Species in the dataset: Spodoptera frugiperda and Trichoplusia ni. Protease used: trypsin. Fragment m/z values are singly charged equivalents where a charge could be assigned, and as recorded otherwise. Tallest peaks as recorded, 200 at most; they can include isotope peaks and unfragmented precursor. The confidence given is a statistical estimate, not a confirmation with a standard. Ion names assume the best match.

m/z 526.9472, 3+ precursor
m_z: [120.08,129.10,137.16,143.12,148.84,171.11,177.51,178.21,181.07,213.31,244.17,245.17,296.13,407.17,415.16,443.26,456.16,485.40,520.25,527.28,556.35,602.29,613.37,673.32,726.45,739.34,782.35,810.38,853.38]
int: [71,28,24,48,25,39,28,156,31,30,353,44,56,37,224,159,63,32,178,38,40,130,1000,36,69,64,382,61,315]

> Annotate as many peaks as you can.
- 244.17: y2 +PK
- 443.26: y4 +AQ
- 556.35: y5 +I
- 613.37: y6 +G
- 726.45: y7 +L
- 181.07: b1 +(+43.01)-H
- 407.17: b3 +PE
- 520.25: b4 +L
- 782.35: b6 +FD
- 853.38: b7 +A
- 129.10: y1-H2O
- 143.12: int(LG-CO)
- 171.11: int(LG)
- 602.29: int(PELFD)
- 673.32: int(PELFDA)
- 120.08: Imm-F
- 245.17: y2 13C

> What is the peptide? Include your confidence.
(+43.01)-HPELFDALGIAQPK (0.85)

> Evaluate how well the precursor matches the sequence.
Calc. m/z 526.9473, error -0.3 ppm.

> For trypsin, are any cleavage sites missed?
It has none.

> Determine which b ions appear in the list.
b1, b3, b4, b6 and b7.

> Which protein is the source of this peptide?
26S proteasome regulatory subunit 8 (SFRICE_024329, A0A2H1WC68, Spodoptera frugiperda), residues 167 to 180 (shared; other genes: 1).